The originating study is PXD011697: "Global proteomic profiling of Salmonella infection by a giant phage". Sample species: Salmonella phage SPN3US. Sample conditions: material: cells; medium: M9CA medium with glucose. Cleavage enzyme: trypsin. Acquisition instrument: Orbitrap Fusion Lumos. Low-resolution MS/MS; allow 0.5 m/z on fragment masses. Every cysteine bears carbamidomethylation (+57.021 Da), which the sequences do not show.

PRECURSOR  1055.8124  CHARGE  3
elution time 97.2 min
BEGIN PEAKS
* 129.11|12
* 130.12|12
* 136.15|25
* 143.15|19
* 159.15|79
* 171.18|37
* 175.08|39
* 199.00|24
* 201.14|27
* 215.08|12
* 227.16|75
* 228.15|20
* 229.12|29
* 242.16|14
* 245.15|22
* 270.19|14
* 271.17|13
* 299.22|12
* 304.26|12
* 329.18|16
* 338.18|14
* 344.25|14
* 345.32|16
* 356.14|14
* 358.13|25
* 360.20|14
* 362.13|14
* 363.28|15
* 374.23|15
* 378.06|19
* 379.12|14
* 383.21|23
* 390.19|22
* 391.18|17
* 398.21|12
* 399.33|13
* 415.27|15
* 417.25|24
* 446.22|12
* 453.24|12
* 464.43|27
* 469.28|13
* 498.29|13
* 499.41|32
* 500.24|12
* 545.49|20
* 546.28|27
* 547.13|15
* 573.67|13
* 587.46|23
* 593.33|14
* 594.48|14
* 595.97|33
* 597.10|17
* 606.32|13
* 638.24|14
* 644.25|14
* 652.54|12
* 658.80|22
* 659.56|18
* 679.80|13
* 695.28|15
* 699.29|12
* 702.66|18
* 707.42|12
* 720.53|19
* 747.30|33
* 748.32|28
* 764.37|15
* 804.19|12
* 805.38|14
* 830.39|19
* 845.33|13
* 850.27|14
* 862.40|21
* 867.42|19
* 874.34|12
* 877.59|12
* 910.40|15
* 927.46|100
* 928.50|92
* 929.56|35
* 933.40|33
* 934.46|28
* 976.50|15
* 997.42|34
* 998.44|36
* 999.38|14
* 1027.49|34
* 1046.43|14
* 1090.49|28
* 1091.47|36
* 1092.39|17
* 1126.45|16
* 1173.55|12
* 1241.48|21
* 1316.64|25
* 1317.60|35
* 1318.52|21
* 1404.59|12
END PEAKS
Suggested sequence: DLELGGHM[Oxidation]ASFQSSATIYDVCFNHFFR
Assignment confidence: high, 90%
Not ruled out: -
Calculated monoisotopic mass: 3164.4120 Da
Error: +1.1 ppm
Cleavages seen: 11 of 26
Identified fragments: 136.15 immonium Y, 175.08 y1, 201.14 a2, 229.12 b2, 358.13 b3, 453.24 b4-H2O, 469.28 y3, 606.32 y4, 695.28 b13(2+), 845.33 y13(2+), 867.42 y6, 1027.49 y7 or b10, 1126.45 y8, 1241.48 y9, 1404.59 y10